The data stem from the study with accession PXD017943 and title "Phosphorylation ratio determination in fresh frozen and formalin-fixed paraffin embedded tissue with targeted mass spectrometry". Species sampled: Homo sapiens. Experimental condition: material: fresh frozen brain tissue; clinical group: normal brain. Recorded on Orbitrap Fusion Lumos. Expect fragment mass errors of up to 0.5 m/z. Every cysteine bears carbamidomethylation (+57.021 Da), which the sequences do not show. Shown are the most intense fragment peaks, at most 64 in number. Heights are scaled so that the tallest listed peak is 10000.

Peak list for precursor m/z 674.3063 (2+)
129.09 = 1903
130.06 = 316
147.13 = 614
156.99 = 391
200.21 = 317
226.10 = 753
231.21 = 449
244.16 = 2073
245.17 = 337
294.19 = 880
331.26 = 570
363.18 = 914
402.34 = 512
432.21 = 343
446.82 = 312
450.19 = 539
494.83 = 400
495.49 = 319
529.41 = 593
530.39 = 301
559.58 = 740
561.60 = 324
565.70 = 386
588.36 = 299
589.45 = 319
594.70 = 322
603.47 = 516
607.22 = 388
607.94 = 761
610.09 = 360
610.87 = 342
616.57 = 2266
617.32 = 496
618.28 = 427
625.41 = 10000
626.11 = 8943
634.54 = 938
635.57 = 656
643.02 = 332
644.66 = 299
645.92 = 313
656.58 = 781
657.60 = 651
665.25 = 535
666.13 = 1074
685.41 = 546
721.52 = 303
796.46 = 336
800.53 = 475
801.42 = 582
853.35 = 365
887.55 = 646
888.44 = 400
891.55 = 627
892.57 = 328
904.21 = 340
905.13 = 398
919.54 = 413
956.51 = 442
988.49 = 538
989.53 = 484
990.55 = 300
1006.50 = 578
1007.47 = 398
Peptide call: RHS[Phospho]SPSSPTSPK (80%) or RHSS[Phospho]PSSPTSPK (10%) or RHSSPS[Phospho]SPTSPK (5%)
The fragments leave the site open.
Taxon: Homo sapiens
Measured neutral mass: 1346.598 Da
Fragment matches, assuming the first: 147.13 y1 | 244.16 y2 | 331.26 y3 | 432.21 y4 | 529.41 y5 | 616.57 y6 | 800.53 y8 | 887.55 y9 | 294.19 b2 | 685.41 y7-H2O | 956.51 y10-H3PO4 | 363.18 b3-H3PO4 | 450.19 b4-H3PO4 | 634.54 b6-H3PO4 | 721.52 b7-H3PO4 | 801.42 b7-H2O | 919.54 b9-H3PO4 | 1006.50 b10-H3PO4 | 129.09 a1 or y1-H2O | 625.41 parent-H3PO4 2+ | 666.13 parent-NH3 2+ | 1007.47 b10-H3PO4 isotope